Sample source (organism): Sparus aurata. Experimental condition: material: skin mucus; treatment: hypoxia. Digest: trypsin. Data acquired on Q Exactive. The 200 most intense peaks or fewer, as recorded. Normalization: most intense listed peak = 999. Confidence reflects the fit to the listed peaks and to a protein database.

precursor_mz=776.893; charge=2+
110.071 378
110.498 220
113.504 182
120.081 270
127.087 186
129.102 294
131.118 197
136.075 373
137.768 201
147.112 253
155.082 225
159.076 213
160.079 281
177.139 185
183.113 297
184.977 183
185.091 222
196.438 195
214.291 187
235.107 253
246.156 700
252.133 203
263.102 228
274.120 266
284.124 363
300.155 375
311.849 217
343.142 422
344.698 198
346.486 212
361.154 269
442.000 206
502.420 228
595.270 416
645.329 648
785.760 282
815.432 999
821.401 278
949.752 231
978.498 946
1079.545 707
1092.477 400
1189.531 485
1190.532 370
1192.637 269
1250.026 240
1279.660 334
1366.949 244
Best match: LC[+57.0215]SLTYGIGGENLR (probable)
Modifications: carbamidomethylation on C2 | Formula: C66H109N19O22S | Calculated mass: 1551.7715 Da | Bonds covered: 6 of 13 | Protein's organism: Sparus aurata | Measured neutral mass: 1551.771 Da | Stretches of unproven order: L1-C2, G7-I8, G9-R14
Labelled peaks:
m/z 136.075: imm. Y
m/z 274.120: b2
m/z 343.142: b3-H2O
m/z 361.154: b3
m/z 645.329: y6
m/z 815.432: y8
m/z 978.498: y9
m/z 1079.545: y10
m/z 1192.637: y11
m/z 1279.660: y12